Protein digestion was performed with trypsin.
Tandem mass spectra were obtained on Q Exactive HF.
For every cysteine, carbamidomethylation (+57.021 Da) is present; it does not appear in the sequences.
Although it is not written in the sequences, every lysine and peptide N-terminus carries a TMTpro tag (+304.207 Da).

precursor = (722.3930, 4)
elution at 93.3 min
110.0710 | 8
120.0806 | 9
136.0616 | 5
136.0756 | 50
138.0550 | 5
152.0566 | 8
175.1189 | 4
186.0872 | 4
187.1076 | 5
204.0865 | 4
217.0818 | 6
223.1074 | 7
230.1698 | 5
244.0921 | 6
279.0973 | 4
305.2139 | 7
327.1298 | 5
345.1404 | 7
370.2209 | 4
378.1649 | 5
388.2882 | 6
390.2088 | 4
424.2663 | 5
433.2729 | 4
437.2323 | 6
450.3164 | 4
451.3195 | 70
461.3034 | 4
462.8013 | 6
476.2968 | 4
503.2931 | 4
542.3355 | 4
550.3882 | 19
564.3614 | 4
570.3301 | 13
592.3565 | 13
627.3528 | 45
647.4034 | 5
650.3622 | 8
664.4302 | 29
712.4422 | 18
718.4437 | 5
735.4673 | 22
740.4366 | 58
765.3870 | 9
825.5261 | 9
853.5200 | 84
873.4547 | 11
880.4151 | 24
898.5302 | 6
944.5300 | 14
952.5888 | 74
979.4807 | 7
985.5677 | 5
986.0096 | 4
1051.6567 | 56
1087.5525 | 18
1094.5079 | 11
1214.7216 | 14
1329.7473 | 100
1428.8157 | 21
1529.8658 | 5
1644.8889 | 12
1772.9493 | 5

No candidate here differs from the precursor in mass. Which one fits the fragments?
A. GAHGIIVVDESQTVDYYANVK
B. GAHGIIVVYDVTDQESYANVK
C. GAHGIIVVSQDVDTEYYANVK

GAHGIIVVYDVTDQESYANVK (B). Series b and y, matched ions: 12 for A, 19 for B and 12 for C.

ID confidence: 99%
Peak annotations: 1329.7473 = b10 | 853.5200 = b6 | 952.5888 = b7 | 451.3195 = y1 | 740.4366 = b5 | 1051.6567 = b8 | 136.0756 = Imm-Y | 627.3528 = b4 | 664.4302 = y3 | 735.4673 = y4 | 1428.8157 = b11 | 550.3882 = y2 | 712.4422 = a5 | 1214.7216 = b9 | 570.3301 = b3 | 1644.8889 = b13 | 825.5261 = a6 | 110.0710 = Imm-H | 305.2139 = whole tag | 345.1404 = internal TDQ | 898.5302 = y5 | 244.0921 = internal DQ | 217.0818 = internal TD | 327.1298 = internal TDQ-H2O | 647.4034 = y3-NH3 | 718.4437 = y4-NH3 | 1529.8658 = b12 | 1772.9493 = b14 | 378.1649 = internal VYD | 985.5677 = y6 | 986.0096 = b16-H2O++ | 279.0973 = internal YD | 186.0872 = internal AN | 433.2729 = b2 | 542.3355 = a3